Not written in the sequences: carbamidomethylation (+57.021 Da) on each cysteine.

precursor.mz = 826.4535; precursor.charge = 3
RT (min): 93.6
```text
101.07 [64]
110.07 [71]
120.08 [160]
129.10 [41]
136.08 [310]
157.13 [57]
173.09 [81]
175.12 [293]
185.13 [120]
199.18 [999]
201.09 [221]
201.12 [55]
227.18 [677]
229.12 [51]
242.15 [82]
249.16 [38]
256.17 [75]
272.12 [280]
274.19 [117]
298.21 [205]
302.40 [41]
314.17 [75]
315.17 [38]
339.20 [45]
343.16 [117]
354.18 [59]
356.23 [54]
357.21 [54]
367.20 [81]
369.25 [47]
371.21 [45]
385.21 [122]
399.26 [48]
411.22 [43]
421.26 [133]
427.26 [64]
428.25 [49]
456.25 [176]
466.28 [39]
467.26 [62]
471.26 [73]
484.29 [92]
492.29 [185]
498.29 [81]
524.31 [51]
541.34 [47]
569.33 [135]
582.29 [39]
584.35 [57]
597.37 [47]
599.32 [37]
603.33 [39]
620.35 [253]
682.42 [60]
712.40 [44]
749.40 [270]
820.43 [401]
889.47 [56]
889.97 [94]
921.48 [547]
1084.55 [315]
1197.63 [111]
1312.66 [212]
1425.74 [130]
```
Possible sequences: {"LLAEAALQK(gg)LDLYTAEQAFVR": "99%"}
Theoretical neutral mass: 2476.3326 Da; Precursor mass error: +2.5 ppm; Share of listed intensity explained: 88%; Backbone bonds with an ion: 18 of 20; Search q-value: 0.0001; Taxon: Homo sapiens
Identified fragments:
```text
101.07 [64] = imm Q
110.07 [71] = unknown
120.08 [160] = imm F
129.10 [41] = unknown
136.08 [310] = imm Y
157.13 [57] = internal-LA-CO
173.09 [81] = internal-TA
175.12 [293] = y1
185.13 [120] = internal-LA
199.18 [999] = a2
201.09 [221] = internal-AE
201.12 [55] = internal-LD-CO
227.18 [677] = b2
229.12 [51] = internal-LD
242.15 [82] = internal-LQ
249.16 [38] = unknown
256.17 [75] = internal-AAL
272.12 [280] = internal-AEA
274.19 [117] = y2
298.21 [205] = b3
302.40 [41] = unknown
314.17 [75] = internal-LAE
315.17 [38] = unknown
339.20 [45] = unknown
343.16 [117] = internal-AEAA
354.18 [59] = unknown
356.23 [54] = internal-K(gg)L
357.21 [54] = unknown
367.20 [81] = unknown
369.25 [47] = unknown
371.21 [45] = internal-QK(gg)
385.21 [122] = internal-LAEA
399.26 [48] = a4
411.22 [43] = unknown
421.26 [133] = y3
427.26 [64] = b4
428.25 [49] = unknown
456.25 [176] = unknown
466.28 [39] = unknown
467.26 [62] = unknown
471.26 [73] = internal-K(gg)LD
484.29 [92] = internal-LQK(gg)
492.29 [185] = y4
498.29 [81] = b5
524.31 [51] = unknown
541.34 [47] = a6
569.33 [135] = b6
582.29 [39] = unknown
584.35 [57] = unknown
597.37 [47] = internal-LQK(gg)L
599.32 [37] = y10++
603.33 [39] = y5-NH3
620.35 [253] = y5
682.42 [60] = b7
712.40 [44] = unknown
749.40 [270] = y6
820.43 [401] = y7
889.47 [56] = y14-H2O++
889.97 [94] = y14-NH3++
921.48 [547] = y8
1084.55 [315] = y9
1197.63 [111] = y10
1312.66 [212] = y11
1425.74 [130] = y12
```

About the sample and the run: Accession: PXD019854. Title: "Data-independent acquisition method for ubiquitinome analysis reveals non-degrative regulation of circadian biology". Material from Homo sapiens was analysed. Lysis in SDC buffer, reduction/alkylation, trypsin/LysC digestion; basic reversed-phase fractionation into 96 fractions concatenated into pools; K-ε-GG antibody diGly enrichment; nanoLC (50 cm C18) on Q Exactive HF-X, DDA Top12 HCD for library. Recorded for this sample: strain: U2OS; material: cells; treatment: MG132 (proteasome inhibitor); dose: 10 µM; time: 4 h; medium: DMEM with 10% fetal bovine serum; extract: diGly (K-ε-GG) antibody enrichment; fraction: pool P1. Peptides were generated by digestion with trypsin. MS/MS fragmentation: HCD.